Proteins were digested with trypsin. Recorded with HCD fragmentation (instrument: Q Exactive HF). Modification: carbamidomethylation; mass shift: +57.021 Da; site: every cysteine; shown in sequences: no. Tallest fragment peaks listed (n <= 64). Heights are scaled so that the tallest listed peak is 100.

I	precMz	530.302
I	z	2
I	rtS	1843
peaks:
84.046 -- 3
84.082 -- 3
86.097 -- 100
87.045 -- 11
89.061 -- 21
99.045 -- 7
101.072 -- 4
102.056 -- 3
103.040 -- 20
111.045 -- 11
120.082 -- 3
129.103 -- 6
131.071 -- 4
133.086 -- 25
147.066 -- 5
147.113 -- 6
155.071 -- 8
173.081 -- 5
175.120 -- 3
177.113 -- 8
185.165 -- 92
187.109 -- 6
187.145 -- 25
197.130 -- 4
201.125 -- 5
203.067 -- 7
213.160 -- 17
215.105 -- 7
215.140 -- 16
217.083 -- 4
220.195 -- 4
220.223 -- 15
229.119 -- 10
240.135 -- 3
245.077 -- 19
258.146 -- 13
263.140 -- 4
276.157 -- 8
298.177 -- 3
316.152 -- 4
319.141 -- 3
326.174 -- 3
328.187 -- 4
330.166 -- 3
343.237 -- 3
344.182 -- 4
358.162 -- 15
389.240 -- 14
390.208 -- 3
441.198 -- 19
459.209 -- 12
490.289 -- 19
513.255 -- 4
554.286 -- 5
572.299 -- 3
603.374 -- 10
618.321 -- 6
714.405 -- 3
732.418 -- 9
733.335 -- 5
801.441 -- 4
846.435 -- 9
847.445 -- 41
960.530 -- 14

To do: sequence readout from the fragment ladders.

Given a precursor m/z of 530.302 and a charge of 2+, the neutral mass equals 1058.589 Da.

Stepping through the y ions from the C-terminus, beginning from water plus a proton (19.018):
y1 147.113: +128.095 = K
y2 276.157: +129.044 = a mass that would fit E
y3 389.240: +113.083 = L/I
y4 490.289: +101.049 = T
y5 603.374: +113.085 = L/I
y6 732.418: +129.044 = E
y7 847.445: +115.027 = D
y8 960.530: +113.085 = L/I
Subtracting the last y ion from MH+: 99.07 = V

b ladder, read from the N-terminal end, beginning with a proton (1.007):
b2 213.160: +212.153 = maybe L/I + V; order not shown
b3 328.187: +115.027 = D

What the steps support is VLDELTL[129.044]K; they leave the rest open. Leu and Ile weigh the same, so both are written L.

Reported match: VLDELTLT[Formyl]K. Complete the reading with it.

Gap 129.044 -> T[Formyl] (129.043)
Calculated mass 1058.586 Da; observed 1058.589 Da.

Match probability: 0.90
Fragment annotation: {"Imm-E-H2O": 84.046, "Imm-K-NH3": 84.082, "Imm-L/I": 86.097, "Imm-E": 102.056, "y1-H2O": 129.103, "y1": 147.113, "a2": 185.165, "internal LT-CO": 187.145, "internal LT-H2O": 197.130, "internal LD-CO": 201.125, "b2": 213.160, "internal LT": 215.140, "internal DE-CO": 217.083, "internal LD": 229.119, "internal DE": 245.077, "y2-H2O": 258.146, "y2": 276.157, "internal ELT-H2O": 326.174, "b3": 328.187, "internal ELT": 344.182, "internal LDE": 358.162, "y3": 389.240, "internal DELT": 459.209, "y4": 490.289, "y5": 603.374, "y6-H2O": 714.405, "y6": 732.418, "y7": 847.445, "y8": 960.530}